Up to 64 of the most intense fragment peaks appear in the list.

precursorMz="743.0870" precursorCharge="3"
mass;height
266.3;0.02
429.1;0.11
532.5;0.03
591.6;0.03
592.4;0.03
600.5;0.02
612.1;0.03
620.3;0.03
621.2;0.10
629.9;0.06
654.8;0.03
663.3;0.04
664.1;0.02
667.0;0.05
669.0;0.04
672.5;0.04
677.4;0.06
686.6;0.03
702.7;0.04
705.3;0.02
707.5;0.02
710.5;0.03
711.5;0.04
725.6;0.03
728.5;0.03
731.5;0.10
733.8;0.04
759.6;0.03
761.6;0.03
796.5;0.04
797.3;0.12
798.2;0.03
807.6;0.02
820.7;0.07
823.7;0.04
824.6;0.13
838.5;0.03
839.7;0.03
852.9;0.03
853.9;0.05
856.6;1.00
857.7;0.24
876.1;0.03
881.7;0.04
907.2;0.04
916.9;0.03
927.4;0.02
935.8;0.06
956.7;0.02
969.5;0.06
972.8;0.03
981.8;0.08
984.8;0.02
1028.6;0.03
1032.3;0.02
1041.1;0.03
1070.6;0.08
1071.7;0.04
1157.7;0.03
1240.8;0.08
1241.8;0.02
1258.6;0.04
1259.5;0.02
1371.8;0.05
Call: AIQTISELLTTSLTAADIRIP [70%] / something else [30%]
Observed mass: 2226.239 Da
Peaks accounted for:
429.1 → y8^2 or b8^2
807.6 → y15^2
1070.6 → b10
1071.7 → b10 isotope
1157.7 → y11

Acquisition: The sample was taken from Saccharomyces cerevisiae. The digesting enzyme was trypsin. The peptides were measured on LTQ Orbitrap. Low-resolution MS/MS; allow 0.5 m/z on fragment masses.